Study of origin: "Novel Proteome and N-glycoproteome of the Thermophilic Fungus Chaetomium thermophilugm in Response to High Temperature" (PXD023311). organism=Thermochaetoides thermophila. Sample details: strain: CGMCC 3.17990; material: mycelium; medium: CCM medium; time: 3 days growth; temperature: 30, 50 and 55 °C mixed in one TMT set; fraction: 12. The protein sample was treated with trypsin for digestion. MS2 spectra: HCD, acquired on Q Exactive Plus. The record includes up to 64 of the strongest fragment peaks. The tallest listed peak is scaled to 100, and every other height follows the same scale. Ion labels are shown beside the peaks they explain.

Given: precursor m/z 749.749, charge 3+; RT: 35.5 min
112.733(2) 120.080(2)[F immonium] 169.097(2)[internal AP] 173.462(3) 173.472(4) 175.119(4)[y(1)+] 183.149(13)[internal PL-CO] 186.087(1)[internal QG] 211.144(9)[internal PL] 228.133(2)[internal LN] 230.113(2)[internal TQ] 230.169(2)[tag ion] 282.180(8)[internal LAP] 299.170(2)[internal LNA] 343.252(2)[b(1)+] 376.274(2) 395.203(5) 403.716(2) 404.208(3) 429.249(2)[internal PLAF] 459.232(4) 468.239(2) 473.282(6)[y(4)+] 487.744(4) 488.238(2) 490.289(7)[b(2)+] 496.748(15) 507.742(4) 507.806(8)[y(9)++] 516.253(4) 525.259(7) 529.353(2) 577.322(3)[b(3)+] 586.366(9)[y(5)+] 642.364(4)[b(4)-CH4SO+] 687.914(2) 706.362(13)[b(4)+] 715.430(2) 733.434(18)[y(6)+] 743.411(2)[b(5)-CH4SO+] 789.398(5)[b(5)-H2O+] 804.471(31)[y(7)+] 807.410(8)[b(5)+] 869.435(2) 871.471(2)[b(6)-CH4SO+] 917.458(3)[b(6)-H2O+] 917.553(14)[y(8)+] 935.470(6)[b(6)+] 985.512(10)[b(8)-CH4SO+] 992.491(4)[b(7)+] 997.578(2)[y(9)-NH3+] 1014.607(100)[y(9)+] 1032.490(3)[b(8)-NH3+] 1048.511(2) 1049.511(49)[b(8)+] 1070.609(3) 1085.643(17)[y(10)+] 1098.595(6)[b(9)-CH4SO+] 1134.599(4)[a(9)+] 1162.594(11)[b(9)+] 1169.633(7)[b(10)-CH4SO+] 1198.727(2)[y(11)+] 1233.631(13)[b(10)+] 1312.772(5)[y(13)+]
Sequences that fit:
#1 (+229.16)-LM(+15.99)SETQGGLAPLAFLNALR (0.99)
PTMs: a TMT 6/10/11-plex tag on the N-terminus and oxidation on M2
Formula: C97[13C]4H168N25[15N]O29S
Monoisotopic mass: 2246.2296 Da
Intensity explained: 85%
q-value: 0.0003
Residues the ladder does not order: N16-L18